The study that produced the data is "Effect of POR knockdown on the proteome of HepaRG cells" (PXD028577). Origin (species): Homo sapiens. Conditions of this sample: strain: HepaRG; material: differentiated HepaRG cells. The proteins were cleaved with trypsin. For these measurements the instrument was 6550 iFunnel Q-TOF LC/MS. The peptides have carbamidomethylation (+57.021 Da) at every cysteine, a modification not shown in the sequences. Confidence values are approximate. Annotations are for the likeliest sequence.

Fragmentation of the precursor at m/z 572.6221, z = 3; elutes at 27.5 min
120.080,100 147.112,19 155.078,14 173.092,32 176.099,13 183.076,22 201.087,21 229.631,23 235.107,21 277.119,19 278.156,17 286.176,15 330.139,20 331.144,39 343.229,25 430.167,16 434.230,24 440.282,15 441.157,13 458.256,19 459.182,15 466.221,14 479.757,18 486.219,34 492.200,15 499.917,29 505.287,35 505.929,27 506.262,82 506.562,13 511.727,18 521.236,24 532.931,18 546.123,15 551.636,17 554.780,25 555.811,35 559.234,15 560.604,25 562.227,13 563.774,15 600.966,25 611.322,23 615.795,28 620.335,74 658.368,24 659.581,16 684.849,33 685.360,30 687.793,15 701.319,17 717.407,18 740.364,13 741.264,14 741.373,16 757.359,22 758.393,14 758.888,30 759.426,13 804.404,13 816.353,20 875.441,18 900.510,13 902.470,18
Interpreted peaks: {"immonium F": 120.080, "y1": 147.112, "a2": 173.092, "b2-H2O": 183.076, "b2": 201.087, "y4 2+": 229.631, "y5 2+": 286.176, "b3-H2O": 330.139, "y3": 343.229, "y4": 458.256, "b4-H2O": 459.182, "y9 2+": 505.287, "y13 3+": 505.929, "y10 2+": 555.811, "y11-H2O 2+": 611.322, "y11 2+": 620.335, "y6": 658.368, "y12 2+": 684.849, "y13 2+": 758.393, "y7": 759.426}
Top candidate: EAFEETHLTSLDPVK
Assignment confidence: 99%
Could also be: none close
Elemental formula: C76H118N18O27; Explained intensity: 39%; Backbone bonds with an ion: 11 of 14; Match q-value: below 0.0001; From protein: Pyridoxine-5'-phosphate oxidase (PNPO, Q9NVS9); Taxon: Homo sapiens; Precursor neutral mass: 1714.844 Da; Order taken from the database: E1-A2, H7-L8, P13-V14